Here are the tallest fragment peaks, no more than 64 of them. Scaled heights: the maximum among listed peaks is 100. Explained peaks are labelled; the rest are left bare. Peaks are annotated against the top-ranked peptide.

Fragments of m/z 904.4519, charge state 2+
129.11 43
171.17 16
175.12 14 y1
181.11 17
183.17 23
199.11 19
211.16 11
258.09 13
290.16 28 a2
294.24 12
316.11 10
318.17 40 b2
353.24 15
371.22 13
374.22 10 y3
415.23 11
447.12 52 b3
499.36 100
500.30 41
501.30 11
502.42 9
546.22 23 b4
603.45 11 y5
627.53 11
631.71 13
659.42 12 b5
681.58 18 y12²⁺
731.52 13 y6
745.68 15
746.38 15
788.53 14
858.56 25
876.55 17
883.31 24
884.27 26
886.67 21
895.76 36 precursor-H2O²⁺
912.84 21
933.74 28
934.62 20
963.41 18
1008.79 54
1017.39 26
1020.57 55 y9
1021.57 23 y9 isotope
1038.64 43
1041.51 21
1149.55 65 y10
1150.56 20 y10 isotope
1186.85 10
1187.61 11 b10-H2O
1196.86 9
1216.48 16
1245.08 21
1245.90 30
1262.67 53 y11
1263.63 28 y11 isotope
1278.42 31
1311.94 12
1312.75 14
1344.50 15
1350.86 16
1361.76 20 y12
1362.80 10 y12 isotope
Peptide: MWEVLESTTQTKAQR
Estimated confidence: 0.99
Error: -2.3 ppm
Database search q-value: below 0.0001
From protein: Spectrin beta chain, non-erythrocytic 1 (Sptbn1, Q62261)
Residues: 1361-1375
Measured neutral mass: 1806.889 Da
Stretches of unproven order: M1-W2, S7-T9, T11-K12, A13-Q14

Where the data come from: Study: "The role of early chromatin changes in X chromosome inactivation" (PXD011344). The sample originates from Mus musculus. Digestion: trypsin. Instrument = Orbitrap Fusion; fragmentation = HCD. The fragment scans are low resolution (about ±0.5 m/z).